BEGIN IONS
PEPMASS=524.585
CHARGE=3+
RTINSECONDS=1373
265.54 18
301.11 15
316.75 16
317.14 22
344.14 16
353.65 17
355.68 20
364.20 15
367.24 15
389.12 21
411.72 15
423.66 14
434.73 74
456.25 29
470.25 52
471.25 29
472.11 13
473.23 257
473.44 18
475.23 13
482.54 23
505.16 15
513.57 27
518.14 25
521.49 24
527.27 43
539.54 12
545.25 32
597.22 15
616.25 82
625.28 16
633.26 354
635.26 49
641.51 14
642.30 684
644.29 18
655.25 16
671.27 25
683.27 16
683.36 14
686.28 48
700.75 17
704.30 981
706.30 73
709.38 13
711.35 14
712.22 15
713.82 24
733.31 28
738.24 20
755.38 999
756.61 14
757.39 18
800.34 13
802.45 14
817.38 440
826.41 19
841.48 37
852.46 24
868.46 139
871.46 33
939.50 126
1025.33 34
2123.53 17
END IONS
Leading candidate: RPLC[Carbamidomethyl]DLLAC[Carbamidomethyl]PDNK
Probability correct: 99%
Could also be: -
Mods: carbamidomethylation on C4 and carbamidomethylation on C9 | Share of listed intensity explained: 80% | Bonds covered: 7 of 12 | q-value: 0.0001 | Neutral mass: 1570.733 Da | Residues the ladder does not order: R1-L3, P10-K13
Annotated peaks: y5^2 317.14, y6-NH3^2 344.14, b3 367.24, b7^2 434.73, b8^2 470.25, y4 473.23, b4 527.27, b5-NH3 625.28, y5 633.26, b5 642.30, y6-H2O 686.28, y6 704.30, b6 755.38, y7 817.38, b7 868.46, b8 939.50

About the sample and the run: Derived from Periconia digitata. Experimental condition: strain: Y3 (CNCM I-4278); material: mycelium. Cleavage enzyme: trypsin. Instrument = timsTOF Pro.